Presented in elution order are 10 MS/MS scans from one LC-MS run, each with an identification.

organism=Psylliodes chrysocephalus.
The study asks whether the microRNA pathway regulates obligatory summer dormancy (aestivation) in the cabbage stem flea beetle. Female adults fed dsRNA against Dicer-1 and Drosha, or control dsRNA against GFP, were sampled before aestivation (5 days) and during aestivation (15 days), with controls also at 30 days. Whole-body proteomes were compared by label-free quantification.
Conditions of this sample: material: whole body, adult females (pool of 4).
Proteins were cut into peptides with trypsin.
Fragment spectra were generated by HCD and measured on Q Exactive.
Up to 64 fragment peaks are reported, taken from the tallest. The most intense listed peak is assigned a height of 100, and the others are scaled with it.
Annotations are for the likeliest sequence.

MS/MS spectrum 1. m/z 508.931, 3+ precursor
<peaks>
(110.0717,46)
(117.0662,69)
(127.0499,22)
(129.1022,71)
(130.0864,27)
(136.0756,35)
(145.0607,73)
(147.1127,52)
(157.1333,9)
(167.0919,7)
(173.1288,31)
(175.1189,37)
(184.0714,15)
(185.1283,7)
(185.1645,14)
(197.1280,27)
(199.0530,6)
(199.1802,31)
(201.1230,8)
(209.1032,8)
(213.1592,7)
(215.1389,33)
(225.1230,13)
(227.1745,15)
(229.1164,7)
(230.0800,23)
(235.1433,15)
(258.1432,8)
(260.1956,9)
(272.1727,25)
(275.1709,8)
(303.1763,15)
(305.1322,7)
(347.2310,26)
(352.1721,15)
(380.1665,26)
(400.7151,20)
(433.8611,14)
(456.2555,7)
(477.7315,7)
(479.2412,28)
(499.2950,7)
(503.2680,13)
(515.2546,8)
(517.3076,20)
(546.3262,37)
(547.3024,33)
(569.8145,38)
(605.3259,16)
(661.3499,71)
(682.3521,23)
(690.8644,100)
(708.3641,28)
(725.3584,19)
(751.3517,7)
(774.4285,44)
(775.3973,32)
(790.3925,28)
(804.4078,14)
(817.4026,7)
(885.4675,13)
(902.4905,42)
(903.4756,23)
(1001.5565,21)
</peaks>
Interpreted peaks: 147.11 is y1; 260.20 is y2; 347.23 is y3; 546.33 is y5; 661.35 is y6; 774.43 is y7; 902.49 is y8; 1001.56 is y9; 569.81 is y10++; 605.33 is y11++; 690.86 is y13++; 145.06 is b2; 751.35 is b8; 129.10 is y1-H2O; 130.09 is y1-NH3; 885.47 is y8-NH3; 682.35 is y13-NH3++; 127.05 is b2-H2O; 184.07 is b3-H2O; 117.07 is a2; 173.13 is internal SI-CO; 201.12 is internal SI; 209.10 is internal AH; 229.12 is internal ID; 380.17 is internal GNAH; 110.07 is immonium H
Assignment: GSGNAHVQIDAQSIK
Est. probability: 99%
Intensity explained: 58%
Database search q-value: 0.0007
Observed mass: 1523.771 Da
Order taken from the database: G1-S2, G3-N4, A11-Q12

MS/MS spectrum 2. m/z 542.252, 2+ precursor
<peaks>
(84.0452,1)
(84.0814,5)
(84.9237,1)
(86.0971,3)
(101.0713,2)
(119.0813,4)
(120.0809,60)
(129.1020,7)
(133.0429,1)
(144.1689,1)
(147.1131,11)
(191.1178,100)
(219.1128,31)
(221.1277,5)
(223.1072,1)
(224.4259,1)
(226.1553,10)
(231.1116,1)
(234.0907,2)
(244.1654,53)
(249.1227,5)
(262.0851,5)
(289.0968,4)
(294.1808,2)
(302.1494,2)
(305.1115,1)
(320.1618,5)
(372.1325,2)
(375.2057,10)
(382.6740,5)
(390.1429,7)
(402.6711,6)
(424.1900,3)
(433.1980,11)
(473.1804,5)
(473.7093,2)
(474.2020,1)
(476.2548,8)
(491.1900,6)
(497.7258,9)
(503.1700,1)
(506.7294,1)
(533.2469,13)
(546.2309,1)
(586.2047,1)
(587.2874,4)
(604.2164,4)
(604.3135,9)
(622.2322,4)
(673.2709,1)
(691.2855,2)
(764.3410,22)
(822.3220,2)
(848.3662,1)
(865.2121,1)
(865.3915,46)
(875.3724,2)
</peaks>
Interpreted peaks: 147.11 is y1; 244.17 is y2; 375.21 is y3; 476.25 is y4; 604.31 is y5; 764.34 is y6; 382.67 is y6++; 865.39 is y7; 433.20 is y7++; 506.73 is y8++; 219.11 is b2; 320.16 is b3; 129.10 is y1-H2O; 226.16 is y2-H2O; 587.29 is y5-NH3; 848.37 is y7-NH3; 424.19 is y7-H2O++; 497.73 is y8-H2O++; 302.15 is b3-H2O; 691.29 is b6-H2O; 822.32 is b7-H2O; 191.12 is a2; 533.25 is precursor-H2O++; 221.13 is internal FT-CO; 231.11 is internal FT-H2O; 234.09 is internal TC[Carbamidomethyl]-CO; 249.12 is internal FT; 262.09 is internal TC[Carbamidomethyl]; 289.10 is internal C[Carbamidomethyl]Q; 372.13 is internal TC[Carbamidomethyl]Q-H2O; 390.14 is internal TC[Carbamidomethyl]Q; 491.19 is internal TC[Carbamidomethyl]QT; 84.05 is immonium Q-NH3; 84.08 is immonium K-NH3; 101.07 is immonium Q; 120.08 is immonium F; 133.04 is immonium C(cam)
Assignment: AFTC[Carbamidomethyl]QTMPK
Est. probability: 99%
Intensity explained: 91%
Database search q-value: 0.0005
Observed mass: 1082.489 Da
Order taken from the database: none

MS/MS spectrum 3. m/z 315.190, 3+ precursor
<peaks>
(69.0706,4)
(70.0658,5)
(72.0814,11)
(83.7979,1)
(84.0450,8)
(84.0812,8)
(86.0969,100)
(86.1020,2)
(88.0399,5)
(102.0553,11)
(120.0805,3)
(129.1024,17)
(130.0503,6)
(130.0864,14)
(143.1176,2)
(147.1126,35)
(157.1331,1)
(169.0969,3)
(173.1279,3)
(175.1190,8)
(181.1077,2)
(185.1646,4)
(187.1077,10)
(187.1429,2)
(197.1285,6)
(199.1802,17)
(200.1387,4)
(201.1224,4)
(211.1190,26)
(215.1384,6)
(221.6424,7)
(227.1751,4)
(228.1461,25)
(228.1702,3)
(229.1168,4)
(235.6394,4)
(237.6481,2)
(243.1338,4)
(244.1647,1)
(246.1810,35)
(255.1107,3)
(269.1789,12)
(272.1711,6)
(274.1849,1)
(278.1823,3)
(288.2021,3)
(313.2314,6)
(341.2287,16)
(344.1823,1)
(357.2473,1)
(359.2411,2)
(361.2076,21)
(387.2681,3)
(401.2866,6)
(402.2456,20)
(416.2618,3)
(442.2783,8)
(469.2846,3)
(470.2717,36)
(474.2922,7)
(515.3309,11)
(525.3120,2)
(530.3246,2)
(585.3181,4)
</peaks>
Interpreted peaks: 147.11 is y1; 246.18 is y2; 361.21 is y3; 181.11 is y3++; 474.29 is y4; 237.65 is y4++; 228.15 is b2; 341.23 is b3; 470.27 is b4; 235.64 is b4++; 129.10 is y1-H2O; 130.09 is y1-NH3; 228.17 is y2-H2O; 344.18 is y3-NH3; 585.32 is y5-H2O; 211.12 is b2-NH3; 313.23 is a3; 442.28 is a4; 201.12 is internal ID-CO; 215.14 is internal LE-CO; 229.12 is internal ID; 243.13 is internal LE; 72.08 is immonium V; 84.05 is immonium E-H2O; 84.08 is immonium K-NH3; 86.10 is immonium L/I; 88.04 is immonium D; 102.06 is immonium E
Assignment: ARLEIDVK
Est. probability: 99%
Intensity explained: 71%
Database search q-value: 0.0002
Observed mass: 942.548 Da
Order taken from the database: A1-R2

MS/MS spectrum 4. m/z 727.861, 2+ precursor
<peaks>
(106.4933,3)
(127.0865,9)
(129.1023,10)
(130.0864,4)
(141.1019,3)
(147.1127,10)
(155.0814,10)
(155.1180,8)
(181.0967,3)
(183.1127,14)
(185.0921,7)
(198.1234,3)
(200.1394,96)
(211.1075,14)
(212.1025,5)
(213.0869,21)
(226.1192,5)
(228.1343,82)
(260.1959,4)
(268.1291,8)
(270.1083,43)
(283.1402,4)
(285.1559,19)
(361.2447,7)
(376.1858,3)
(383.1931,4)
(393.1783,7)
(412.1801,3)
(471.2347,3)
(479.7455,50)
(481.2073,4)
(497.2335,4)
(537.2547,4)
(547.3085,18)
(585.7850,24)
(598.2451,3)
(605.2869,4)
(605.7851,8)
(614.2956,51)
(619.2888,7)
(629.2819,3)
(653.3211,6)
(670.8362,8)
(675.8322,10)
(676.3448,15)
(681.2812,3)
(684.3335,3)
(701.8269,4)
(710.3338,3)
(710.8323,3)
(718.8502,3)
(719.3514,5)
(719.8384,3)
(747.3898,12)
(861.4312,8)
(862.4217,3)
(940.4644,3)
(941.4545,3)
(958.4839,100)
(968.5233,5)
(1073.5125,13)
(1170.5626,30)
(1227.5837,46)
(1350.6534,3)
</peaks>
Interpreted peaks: 147.11 is y1; 260.20 is y2; 361.24 is y3; 547.31 is y5; 676.34 is y6; 747.39 is y7; 861.43 is y8; 958.48 is y9; 479.75 is y9++; 1073.51 is y10; 537.25 is y10++; 1170.56 is y11; 585.79 is y11++; 1227.58 is y12; 614.30 is y12++; 670.84 is y13++; 228.13 is b2; 285.16 is b3; 497.23 is b5; 129.10 is y1-H2O; 130.09 is y1-NH3; 940.46 is y9-H2O; 941.45 is y9-NH3; 471.23 is y9-NH3++; 605.29 is y12-H2O++; 605.79 is y12-NH3++; 211.11 is b2-NH3; 268.13 is b3-NH3; 200.14 is a2; 718.85 is precursor-H2O++; 719.35 is precursor-NH3++; 127.09 is internal GP-CO; 155.08 is internal GP; 185.09 is internal PD-CO; 212.10 is internal PN; 213.09 is internal PD; 270.11 is internal GPD; 283.14 is internal PNA; 383.19 is internal LGPD; 412.18 is internal PNAE; 598.25 is internal PNAEGE
Assignment: NLGPDPNAEGETLK
Est. probability: 99%
Intensity explained: 88%
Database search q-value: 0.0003
Observed mass: 1453.707 Da
Order taken from the database: G10-E11

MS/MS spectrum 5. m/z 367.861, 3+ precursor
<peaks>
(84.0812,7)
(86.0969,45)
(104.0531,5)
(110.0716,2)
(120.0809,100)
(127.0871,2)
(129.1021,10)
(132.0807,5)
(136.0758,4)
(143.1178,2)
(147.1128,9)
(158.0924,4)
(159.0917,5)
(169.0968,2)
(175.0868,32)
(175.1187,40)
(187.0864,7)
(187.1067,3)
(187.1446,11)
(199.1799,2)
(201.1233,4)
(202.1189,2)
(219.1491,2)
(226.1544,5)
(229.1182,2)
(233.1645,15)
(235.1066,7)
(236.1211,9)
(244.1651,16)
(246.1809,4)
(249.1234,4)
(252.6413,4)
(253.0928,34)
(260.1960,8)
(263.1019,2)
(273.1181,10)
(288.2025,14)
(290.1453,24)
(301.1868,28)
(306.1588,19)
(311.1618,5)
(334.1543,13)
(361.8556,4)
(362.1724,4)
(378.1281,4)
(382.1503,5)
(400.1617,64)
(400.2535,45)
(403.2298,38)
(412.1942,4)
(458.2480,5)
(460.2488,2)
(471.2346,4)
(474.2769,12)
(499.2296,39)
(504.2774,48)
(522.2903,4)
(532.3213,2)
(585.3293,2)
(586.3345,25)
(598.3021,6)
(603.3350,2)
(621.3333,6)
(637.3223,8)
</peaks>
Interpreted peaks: 175.12 is y1; 290.15 is y2; 403.23 is y3; 202.12 is y3++; 504.28 is y4; 252.64 is y4++; 253.09 is b2; 400.16 is b3; 499.23 is b4; 598.30 is b5; 158.09 is y1-NH3; 273.12 is y2-NH3; 585.33 is y5-H2O; 382.15 is b3-H2O; 471.23 is a4; 361.86 is precursor-H2O+++; 201.12 is internal VT; 229.12 is internal LD; 86.10 is immonium L/I; 110.07 is immonium H; 120.08 is immonium F
Assignment: DHFVVTLDR
Est. probability: 99%
Intensity explained: 56%
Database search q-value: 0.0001
Observed mass: 1100.561 Da
Order taken from the database: D1-H2

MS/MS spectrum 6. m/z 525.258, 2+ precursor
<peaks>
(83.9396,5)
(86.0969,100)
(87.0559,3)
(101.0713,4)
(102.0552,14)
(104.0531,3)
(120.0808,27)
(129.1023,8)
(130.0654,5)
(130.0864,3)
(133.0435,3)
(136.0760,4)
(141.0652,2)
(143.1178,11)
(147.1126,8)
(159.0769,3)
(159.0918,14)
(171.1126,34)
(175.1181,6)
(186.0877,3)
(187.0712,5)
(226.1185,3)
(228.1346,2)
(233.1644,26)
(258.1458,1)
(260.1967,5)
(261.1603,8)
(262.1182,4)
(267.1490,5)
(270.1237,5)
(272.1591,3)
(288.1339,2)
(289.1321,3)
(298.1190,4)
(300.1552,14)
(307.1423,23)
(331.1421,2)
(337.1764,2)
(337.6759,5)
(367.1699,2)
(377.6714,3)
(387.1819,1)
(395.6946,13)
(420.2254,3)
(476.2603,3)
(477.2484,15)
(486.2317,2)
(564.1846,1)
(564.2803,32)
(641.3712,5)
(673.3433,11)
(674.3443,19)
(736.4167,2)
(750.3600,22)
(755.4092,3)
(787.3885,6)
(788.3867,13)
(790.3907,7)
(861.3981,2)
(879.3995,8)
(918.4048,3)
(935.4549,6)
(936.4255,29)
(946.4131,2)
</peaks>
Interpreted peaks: 147.11 is y1; 307.14 is y2; 420.23 is y3; 477.25 is y4; 564.28 is y5; 750.36 is y6; 879.40 is y7; 936.43 is y8; 171.11 is b2; 300.16 is b3; 486.23 is b4; 129.10 is y1-H2O; 130.09 is y1-NH3; 289.13 is y2-H2O; 367.17 is y6-NH3++; 861.40 is y7-H2O; 918.40 is y8-H2O; 143.12 is a2; 272.16 is a3; 159.08 is internal GE-CO; 187.07 is internal GE; 258.15 is internal SGL; 331.14 is internal WSG; 86.10 is immonium L/I; 102.06 is immonium E; 133.04 is immonium C(cam); 159.09 is immonium W
Assignment: LGEWSGLC[Carbamidomethyl]K
Est. probability: 99%
Intensity explained: 62%
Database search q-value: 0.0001
Observed mass: 1048.501 Da
Order taken from the database: none

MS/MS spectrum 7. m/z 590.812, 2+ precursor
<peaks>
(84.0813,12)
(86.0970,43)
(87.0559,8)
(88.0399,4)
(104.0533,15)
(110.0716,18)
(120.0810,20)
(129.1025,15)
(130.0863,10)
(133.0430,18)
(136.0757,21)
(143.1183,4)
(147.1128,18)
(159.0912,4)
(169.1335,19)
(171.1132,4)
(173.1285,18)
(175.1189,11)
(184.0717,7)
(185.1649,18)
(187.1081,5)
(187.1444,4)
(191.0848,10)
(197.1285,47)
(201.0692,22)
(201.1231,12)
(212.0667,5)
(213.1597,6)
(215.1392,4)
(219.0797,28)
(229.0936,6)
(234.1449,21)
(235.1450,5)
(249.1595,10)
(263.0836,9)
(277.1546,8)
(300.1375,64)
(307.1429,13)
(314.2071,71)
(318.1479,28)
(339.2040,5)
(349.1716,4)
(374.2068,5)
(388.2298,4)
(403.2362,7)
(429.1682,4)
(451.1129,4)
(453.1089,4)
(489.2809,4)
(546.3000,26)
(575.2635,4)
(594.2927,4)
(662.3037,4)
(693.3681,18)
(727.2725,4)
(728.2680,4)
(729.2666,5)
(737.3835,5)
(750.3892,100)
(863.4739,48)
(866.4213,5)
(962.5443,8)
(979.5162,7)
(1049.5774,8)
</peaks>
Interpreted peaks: 175.12 is y1; 388.23 is y4; 489.28 is y5; 546.30 is y6; 693.37 is y7; 750.39 is y8; 863.47 is y9; 962.54 is y10; 1049.58 is y11; 219.08 is b2; 318.15 is b3; 201.07 is b2-H2O; 300.14 is b3-H2O; 191.08 is a2; 143.12 is internal IG-CO; 171.11 is internal IG; 185.16 is internal VI-CO; 187.11 is internal SV; 213.16 is internal VI; 86.10 is immonium L/I; 104.05 is immonium M; 120.08 is immonium F
Assignment: MSVIGFGTGGVR
Est. probability: 99%
Intensity explained: 52%
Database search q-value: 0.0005
Observed mass: 1179.609 Da
Order taken from the database: G9-V11

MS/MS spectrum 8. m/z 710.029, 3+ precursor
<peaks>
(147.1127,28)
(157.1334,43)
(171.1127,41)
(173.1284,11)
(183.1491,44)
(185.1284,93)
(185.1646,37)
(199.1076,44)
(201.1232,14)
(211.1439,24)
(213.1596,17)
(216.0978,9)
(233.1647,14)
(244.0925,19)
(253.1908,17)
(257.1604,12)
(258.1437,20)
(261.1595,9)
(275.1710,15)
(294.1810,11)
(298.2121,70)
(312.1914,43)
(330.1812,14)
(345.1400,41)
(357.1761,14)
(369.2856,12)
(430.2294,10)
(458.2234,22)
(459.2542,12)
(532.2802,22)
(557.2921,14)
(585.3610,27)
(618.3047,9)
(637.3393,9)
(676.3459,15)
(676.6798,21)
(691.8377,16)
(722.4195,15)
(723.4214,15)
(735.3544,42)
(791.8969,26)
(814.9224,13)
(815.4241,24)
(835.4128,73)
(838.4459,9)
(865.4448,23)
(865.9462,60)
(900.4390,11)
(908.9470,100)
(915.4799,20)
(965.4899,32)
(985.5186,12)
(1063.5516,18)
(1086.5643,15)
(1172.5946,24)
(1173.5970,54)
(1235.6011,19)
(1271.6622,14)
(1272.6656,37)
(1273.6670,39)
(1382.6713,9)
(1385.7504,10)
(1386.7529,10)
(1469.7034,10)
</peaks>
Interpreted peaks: 147.11 is y1; 275.17 is y2; 1063.55 is y9; 532.28 is y9++; 1235.60 is y11; 618.30 is y11++; 1382.67 is y12; 691.84 is y12++; 1469.70 is y13; 735.35 is y13++; 791.90 is y14++; 835.41 is y15++; 908.95 is y16++; 965.49 is y17++; 676.35 is y18+++; 199.11 is b2; 312.19 is b3; 257.16 is y2-H2O; 258.14 is y2-NH3; 900.44 is y16-NH3++; 294.18 is b3-H2O; 171.11 is a2; 244.09 is internal DGA; 676.68 is y18+++ isotope
Assignment: TPIFSLSFGDGADREFLQK
Est. probability: 99%
Intensity explained: 40%
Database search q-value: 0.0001
Observed mass: 2127.065 Da
Order taken from the database: G9-D10, G11-L17
Likely also present: LALVTGGEIVSTFDHPELVK/3 at m/z 709.06, with 185.13 is b2; 298.21 is b3; 585.36 is y5; 722.42 is y6; 1172.59 is y10; 1271.66 is y11

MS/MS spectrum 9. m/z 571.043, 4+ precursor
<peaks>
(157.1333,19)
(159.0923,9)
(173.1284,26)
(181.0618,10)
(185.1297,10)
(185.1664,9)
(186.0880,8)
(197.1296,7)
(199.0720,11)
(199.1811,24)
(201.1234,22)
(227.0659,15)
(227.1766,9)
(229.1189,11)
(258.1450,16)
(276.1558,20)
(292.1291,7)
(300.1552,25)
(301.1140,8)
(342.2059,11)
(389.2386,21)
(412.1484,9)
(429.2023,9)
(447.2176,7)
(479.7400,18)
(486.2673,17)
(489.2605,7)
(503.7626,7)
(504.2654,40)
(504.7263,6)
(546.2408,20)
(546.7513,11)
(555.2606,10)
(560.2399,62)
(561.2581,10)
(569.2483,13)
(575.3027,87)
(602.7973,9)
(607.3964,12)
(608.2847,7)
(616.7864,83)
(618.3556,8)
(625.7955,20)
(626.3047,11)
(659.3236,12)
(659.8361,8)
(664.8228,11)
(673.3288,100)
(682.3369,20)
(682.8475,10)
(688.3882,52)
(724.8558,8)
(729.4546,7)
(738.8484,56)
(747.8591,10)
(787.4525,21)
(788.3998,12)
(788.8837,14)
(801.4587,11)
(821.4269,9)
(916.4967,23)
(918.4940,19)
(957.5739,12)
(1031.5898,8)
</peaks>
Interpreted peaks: 276.16 is y2; 389.24 is y3; 504.27 is y4; 575.30 is y5; 688.39 is y6; 787.45 is y7; 918.49 is y8; 1031.59 is y9; 569.25 is b10++; 625.80 is b11++; 682.34 is b12++; 747.86 is b13++; 258.15 is y2-H2O; 227.07 is b2-H2O; 412.15 is b4-H2O; 560.24 is b10-H2O++; 616.79 is b11-H2O++; 673.33 is b12-H2O++; 738.85 is b13-H2O++; 788.88 is b14-NH3++; 157.13 is internal LA-CO; 185.13 is internal LA; 186.09 is internal GQ; 199.18 is internal LL-CO; 201.12 is internal DL-CO; 227.18 is internal LL; 229.12 is internal DL; 300.16 is internal LAD; 301.11 is internal DGQ
Assignment: EDGQVADREHLLMVLADLEK
Est. probability: 90%
Intensity explained: 68%
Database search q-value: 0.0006
Observed mass: 2280.143 Da
Order taken from the database: E1-H10, E19-K20

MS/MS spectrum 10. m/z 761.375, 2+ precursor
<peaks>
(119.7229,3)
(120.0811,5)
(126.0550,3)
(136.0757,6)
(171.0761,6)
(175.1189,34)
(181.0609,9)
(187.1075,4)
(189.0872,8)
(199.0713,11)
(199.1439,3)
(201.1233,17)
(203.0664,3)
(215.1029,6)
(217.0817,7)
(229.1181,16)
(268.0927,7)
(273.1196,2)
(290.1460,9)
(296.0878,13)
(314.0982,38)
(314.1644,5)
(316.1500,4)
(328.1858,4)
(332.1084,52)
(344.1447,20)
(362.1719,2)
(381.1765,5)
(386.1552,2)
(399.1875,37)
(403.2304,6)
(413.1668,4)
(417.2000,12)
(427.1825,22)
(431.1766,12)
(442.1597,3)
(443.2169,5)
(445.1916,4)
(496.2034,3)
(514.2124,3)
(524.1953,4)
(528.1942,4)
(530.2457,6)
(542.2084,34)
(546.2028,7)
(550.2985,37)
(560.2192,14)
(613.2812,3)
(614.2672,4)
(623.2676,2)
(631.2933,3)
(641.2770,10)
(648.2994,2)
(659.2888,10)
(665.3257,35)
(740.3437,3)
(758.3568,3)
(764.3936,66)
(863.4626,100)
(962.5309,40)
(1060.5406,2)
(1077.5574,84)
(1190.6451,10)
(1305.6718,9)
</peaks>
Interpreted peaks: 175.12 is y1; 290.15 is y2; 403.23 is y3; 550.30 is y4; 665.33 is y5; 764.39 is y6; 863.46 is y7; 962.53 is y8; 1077.56 is y9; 1190.65 is y10; 1305.67 is y11; 217.08 is b2; 332.11 is b3; 445.19 is b4; 560.22 is b5; 659.29 is b6; 758.36 is b7; 273.12 is y2-NH3; 648.30 is y5-NH3; 1060.54 is y9-NH3; 199.07 is b2-H2O; 314.10 is b3-H2O; 427.18 is b4-H2O; 542.21 is b5-H2O; 641.28 is b6-H2O; 740.34 is b7-H2O; 189.09 is a2; 417.20 is a4; 631.29 is a6; 187.11 is internal DV-CO; 199.14 is internal VV; 201.12 is internal DI-CO; 203.07 is internal SD; 215.10 is internal DV; 229.12 is internal DI; 316.15 is internal SDI; 328.19 is internal IDV; 344.14 is internal DID; 362.17 is internal VDF; 431.18 is internal SDID; 443.22 is internal DIDV; 120.08 is immonium F
Assignment: ESDIDVVVDFIDR
Est. probability: 99%
Intensity explained: 85%
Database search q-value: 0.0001
Observed mass: 1520.735 Da
Order taken from the database: E1-S2